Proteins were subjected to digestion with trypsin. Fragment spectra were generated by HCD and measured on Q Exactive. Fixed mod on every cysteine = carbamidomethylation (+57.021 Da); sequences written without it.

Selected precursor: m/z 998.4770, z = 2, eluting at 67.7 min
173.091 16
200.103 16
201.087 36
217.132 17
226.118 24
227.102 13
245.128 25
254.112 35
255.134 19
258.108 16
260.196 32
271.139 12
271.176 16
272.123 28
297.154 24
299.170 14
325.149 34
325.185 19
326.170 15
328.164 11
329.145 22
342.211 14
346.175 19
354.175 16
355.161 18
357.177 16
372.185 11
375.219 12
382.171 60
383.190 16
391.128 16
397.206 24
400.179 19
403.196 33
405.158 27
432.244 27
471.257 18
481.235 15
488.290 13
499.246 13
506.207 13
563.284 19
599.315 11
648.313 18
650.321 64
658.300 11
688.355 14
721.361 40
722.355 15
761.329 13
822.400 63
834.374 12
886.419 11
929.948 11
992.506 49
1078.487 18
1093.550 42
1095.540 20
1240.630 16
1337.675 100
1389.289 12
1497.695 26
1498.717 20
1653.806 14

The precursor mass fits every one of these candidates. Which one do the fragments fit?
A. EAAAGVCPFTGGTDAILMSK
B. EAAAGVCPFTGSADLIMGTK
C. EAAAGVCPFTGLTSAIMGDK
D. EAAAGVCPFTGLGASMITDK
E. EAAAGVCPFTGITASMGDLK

Answer: E, EAAAGVCPFTGITASMGDLK. The counts of b and y ions that match are 10 for A, 10 for B, 13 for C, 11 for D and 17 for E.

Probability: 0.99
Fragment matches: y13 1337.675, y6 650.321, y8 822.400, b5-H2O 382.171, y10 992.506, y11 1093.550, y7 721.361, b2 201.087, b3-H2O 254.112, b4-H2O 325.149, internal-PFTG 403.196, y2 260.196, b3 272.123, y4 432.244, internal-CPF 405.158, y14 1497.695, internal-PF 245.128, y5 563.284, b5 400.179, internal-PFT 346.175, a6 471.257, internal-PF-CO 217.132, a2 173.091, internal-AAG 200.103, internal-SMGD 391.128, y12 1240.630, b6-H2O 481.235, y16 1653.806, internal-AAGV 299.170, b6 499.246, internal-CPFT 506.207, y3 375.219, internal-AAAG 271.139, internal-PFT-H2O 328.164, a5 372.185